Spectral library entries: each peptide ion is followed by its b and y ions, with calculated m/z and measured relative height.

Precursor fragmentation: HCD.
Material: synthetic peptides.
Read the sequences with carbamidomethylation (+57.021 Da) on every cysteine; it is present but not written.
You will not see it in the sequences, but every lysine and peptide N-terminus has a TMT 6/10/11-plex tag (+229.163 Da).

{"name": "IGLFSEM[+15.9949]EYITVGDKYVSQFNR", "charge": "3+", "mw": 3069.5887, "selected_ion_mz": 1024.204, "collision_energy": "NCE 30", "mass_to_charge": [343.2543,635.8589,960.0148,1024.5361], "I": [10,50,10,999], "ann": ["b1","y8 2+","y14 2+","y15 2+"]}

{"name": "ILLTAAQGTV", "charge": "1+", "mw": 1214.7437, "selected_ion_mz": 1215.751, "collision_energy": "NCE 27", "mass_to_charge": [343.2543,404.2140,456.3383,475.2511,546.2882,569.4224,647.3359,670.4701,741.5072,760.4199,812.5443,873.5040,940.6029,997.6243,1098.6720], "I": [240,30,370,20,20,639,30,589,789,30,999,60,999,350,450], "ann": ["b1","y4","b2","y5","y6","b3","y7","b4","b5","y8","b6","y9","b7","b8","b9"]}

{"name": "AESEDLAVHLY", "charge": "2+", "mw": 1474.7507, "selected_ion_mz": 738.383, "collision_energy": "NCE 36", "mass_to_charge": [295.1652,301.2073,430.2499,432.2242,517.2819,591.3036,646.3245,647.8456,761.3515,874.4355,945.4727,1044.5410], "I": [20,20,50,90,20,70,50,20,639,410,999,579], "ann": ["y2","b1","b2","y3","b3","b9 2+","b4","b10 2+","b5","b6","b7","b8"]}

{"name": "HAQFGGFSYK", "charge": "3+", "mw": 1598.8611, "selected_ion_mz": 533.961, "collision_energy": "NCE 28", "mass_to_charge": [270.1732,283.6660,313.6892,357.2003,367.2291,376.2757,385.7110,387.2234,414.2217,438.2662,487.7559,517.7791,531.2719,539.3391,566.3248,626.3711,713.3932,770.4147,773.4395,827.4362,830.4610,887.4824,974.5046,1034.5509,1061.5366], "I": [110,420,70,210,100,689,370,60,819,150,120,80,170,749,380,999,100,90,100,350,150,200,60,50,30], "ann": ["y2 2+","b3 2+","y3 2+","b4 2+","b1","y1","b5 2+","y4 2+","b6 2+","b2","b7 2+","y7 2+","b8 2+","y2","b3","y3","b4","b5","y4","b6","y5","y6","b7","y7","b8"]}

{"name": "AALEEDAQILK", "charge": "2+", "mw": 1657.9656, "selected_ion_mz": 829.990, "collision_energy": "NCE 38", "mass_to_charge": [301.2073,372.2444,376.2757,485.3285,489.3598,602.4438,614.3711,730.5024,743.4137,801.5396,858.4406,916.5665,929.4777,1045.6091,1057.5364,1170.6204,1174.6517,1283.7045,1287.7357,1358.7728], "I": [659,819,999,470,679,330,470,160,220,480,739,140,260,130,529,240,130,120,80,90], "ann": ["b1","b2","y1","b3","y2","y3","b4","y4","b5","y5","b6","y6","b7","y7","b8","b9","y8","b10","y9","y10"]}

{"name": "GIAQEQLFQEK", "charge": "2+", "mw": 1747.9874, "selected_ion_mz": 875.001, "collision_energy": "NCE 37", "mass_to_charge": [287.1917,376.2757,400.2757,471.3128,505.3183,599.3714,633.3769,728.4140,780.4453,856.4726,893.5294,969.5566,1021.5880,1116.6251,1150.6306,1244.6836,1278.6891,1349.7262,1373.7262,1462.8103], "I": [892,987,963,773,583,714,547,749,701,999,357,583,226,309,190,178,95,166,119,24], "ann": ["b1","y1","b2","b3","y2","b4","y3","b5","y4","b6","y5","b7","y6","b8","y7","b9","y8","y9","b10","y10"]}